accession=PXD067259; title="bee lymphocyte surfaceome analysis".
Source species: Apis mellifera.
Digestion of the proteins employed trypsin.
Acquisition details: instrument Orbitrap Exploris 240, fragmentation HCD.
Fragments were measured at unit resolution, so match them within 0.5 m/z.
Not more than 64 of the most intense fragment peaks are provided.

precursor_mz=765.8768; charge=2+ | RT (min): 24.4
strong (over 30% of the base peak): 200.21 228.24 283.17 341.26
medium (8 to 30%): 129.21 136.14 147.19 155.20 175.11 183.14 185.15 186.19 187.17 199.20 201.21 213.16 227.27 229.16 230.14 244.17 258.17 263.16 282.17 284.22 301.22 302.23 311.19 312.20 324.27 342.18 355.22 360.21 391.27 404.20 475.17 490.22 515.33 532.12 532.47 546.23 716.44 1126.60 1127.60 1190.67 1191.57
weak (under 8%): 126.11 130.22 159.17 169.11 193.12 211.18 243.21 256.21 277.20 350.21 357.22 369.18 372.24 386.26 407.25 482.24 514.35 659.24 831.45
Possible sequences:
- NLLPDM(ox)DAIQQEK (0.99)
Mods: oxidation on M6; Chemical formula: C64H107N17O24S; Monoisotopic mass: 1529.7396 Da; Mass error: -0.3 ppm; Intensity explained: 41%; Bond coverage: 7 of 12; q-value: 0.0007; From protein: Thymosin beta isoform X1 (551528, A0A7M7IHY4); Residues: 113-125; Observed mass: 1529.739 Da; Order not shown by the fragments: N1-L2, P4-M6, A8-I9, Q11-E12
Marked peaks:
129.21 → y1-H2O
147.19 → y1
200.21 → a2
211.18 → b2-NH3
228.24 → b2
258.17 → y2-H2O
324.27 → b3-NH3
341.26 → b3
386.26 → y3-H2O
404.20 → y3
407.25 → y7-H2O(2+)
514.35 → y4-H2O
515.33 → y4-NH3
532.47 → y4
716.44 → y6
831.45 → y7
1127.60 → b10
1190.67 → y10
1191.57 → y10+i